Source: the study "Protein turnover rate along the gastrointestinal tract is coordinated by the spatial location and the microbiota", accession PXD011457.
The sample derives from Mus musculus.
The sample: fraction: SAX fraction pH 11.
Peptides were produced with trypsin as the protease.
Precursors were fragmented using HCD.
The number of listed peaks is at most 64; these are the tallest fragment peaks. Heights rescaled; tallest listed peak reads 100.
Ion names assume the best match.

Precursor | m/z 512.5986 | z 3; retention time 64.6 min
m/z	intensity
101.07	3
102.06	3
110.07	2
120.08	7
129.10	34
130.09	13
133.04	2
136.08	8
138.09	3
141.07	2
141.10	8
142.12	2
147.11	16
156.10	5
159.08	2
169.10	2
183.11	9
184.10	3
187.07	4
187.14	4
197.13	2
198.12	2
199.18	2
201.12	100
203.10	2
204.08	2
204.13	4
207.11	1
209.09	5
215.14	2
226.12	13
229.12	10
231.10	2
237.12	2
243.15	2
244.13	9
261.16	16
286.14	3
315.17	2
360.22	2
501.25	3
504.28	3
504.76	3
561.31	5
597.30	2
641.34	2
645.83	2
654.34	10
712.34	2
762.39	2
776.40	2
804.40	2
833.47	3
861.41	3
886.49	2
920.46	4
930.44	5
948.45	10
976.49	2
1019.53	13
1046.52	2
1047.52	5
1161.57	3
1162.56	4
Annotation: 102.06 [imm E], 129.10 [y1-H2O+], 130.09 [y1-NH3+], 136.08 [imm Y], 147.11 [y1+], 159.08 [internal-GE-CO], 187.07 [internal-GE], 201.12 [a2+], 229.12 [b2+], 243.15 [y2-H2O+], 244.13 [y2-NH3+], 261.16 [y2+], 286.14 [b3+], 360.22 [y3+], 504.28 [y5+], 504.76 [y10++], 561.31 [y11++], 645.83 [y13-NH3++], 654.34 [y13++]
Candidate: DLGEIGRGAYGSVNK
Certainty: high, 99%
Modified residues: none
Calculated monoisotopic mass: 1534.7740 Da
Bond coverage: 8 of 14
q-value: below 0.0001
Source protein: Dual specificity mitogen-activated protein kinase kinase 4 (Map2k4, P47809)
Position in protein: 102-116
Protein's organism: Mus musculus
Measured neutral mass: 1534.774 Da